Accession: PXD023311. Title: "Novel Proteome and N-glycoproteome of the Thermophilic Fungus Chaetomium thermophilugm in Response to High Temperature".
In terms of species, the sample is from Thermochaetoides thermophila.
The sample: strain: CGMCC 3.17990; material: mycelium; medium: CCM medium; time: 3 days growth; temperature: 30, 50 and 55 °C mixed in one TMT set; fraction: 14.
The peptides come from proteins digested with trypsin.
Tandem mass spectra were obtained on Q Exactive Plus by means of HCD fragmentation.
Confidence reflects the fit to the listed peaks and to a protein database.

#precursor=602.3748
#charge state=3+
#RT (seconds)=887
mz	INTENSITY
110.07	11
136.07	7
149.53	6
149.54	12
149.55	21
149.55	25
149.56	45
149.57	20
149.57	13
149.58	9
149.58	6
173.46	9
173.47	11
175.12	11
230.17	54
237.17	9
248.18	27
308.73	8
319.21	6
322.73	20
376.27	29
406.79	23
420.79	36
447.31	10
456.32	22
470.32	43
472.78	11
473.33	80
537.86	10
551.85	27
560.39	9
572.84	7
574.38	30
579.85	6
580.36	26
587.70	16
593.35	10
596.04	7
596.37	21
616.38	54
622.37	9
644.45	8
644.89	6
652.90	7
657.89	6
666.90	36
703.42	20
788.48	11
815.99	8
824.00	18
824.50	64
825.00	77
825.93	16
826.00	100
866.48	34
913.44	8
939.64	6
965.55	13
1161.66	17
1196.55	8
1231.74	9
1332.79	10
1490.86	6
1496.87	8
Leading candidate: (+229.16)-GK(+229.16)PVVYETPK(+229.16)
Confidence: 99%
Mods: a TMT 6/10/11-plex tag on the N-terminus, a TMT 6/10/11-plex tag on K2 and a TMT 6/10/11-plex tag on K10; Precursor mass error: -2.3 ppm; Matched intensity: 43%; Bond coverage: 7 of 9; Taxon: Chaetomium thermophilum; Precursor neutral mass: 1804.103 Da; Order not shown by the fragments: G1-K2, P3-V4
Marked peaks: 136.07: immonium Y; 230.17: cleaved tag; 237.17: y_2++; 322.73: b_2++; 376.27: y_1; 420.79: b_4++; 470.32: b_5++; 473.33: y_2; 551.85: b_6++; 574.38: y_3; 596.37: prec-H2O+++; 616.38: b_7++; 644.45: b_2; 657.89: b_8-H2O++; 666.90: b_8++; 703.42: y_4; 866.48: y_5; 939.64: b_5; 965.55: y_6; 1161.66: y_8; 1231.74: b_7; 1332.79: b_8